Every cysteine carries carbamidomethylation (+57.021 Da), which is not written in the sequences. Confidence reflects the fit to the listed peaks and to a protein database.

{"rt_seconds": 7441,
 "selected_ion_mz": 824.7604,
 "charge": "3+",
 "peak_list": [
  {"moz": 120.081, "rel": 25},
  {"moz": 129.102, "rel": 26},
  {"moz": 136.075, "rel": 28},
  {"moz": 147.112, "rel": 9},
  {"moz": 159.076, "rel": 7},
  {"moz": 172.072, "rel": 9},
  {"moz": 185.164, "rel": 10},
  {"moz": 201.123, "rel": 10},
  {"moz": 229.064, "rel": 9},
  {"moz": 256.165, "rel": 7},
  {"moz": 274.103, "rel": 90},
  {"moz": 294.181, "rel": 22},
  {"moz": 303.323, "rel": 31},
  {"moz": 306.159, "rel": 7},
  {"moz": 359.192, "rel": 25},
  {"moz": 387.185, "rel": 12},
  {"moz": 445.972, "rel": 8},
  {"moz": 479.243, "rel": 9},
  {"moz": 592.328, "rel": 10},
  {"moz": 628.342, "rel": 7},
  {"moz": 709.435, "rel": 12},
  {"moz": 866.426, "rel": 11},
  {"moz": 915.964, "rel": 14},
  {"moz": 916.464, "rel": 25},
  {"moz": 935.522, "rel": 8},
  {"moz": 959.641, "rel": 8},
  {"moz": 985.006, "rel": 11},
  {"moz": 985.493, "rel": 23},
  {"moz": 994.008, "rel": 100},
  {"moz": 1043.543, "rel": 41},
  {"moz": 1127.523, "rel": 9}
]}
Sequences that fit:
1. TGDLVGVVATEKDHDLMVLTSSGK - good, 90%
PTMs: none | Calculated mass: 2471.2578 Da | Explained intensity: 69% | Bonds covered: 10 of 23 | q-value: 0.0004 | From protein: DNA gyrase subunit A (gyrA, B9L8W8) | Residues: 742-765 | Observed mass: 2471.259 Da | Residues the ladder does not order: T1-G2, G6-V7, A9-D15, L16-V18, T20-G23
Fragment ions: y1-H2O = 129.102, y1 = 147.112, b2 = 159.076, internal-VGV = 256.165, b3 = 274.103, a4 = 359.192, b4 = 387.185, y5 = 479.243, y6 = 592.328, y16++ = 866.426, y17++ = 915.964, y17++ isotope = 916.464, y9 = 935.522, y19-H2O++ = 985.006, y19-NH3++ = 985.493, y19++ = 994.008, y20++ = 1043.543

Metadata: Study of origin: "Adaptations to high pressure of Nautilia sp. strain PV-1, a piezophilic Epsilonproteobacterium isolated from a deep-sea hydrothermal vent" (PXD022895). The origin of the sample is Nautilia sp. PV-1. The study examines how hydrostatic pressure affects protein expression in a piezophilic, thermophilic, chemolithoautotrophic deep-sea vent bacterium. Cells were grown in a high-pressure continuous culture at high pressure (20 MPa) and low pressure, and in low-pressure batch culture, and compared by label-free spectral-counting proteomics with two biological and two technical replicates. The sample: strain: PV-1; material: cells; genome: NZ_CP026530. The digesting enzyme was trypsin. Acquisition instrument: Q Exactive HF.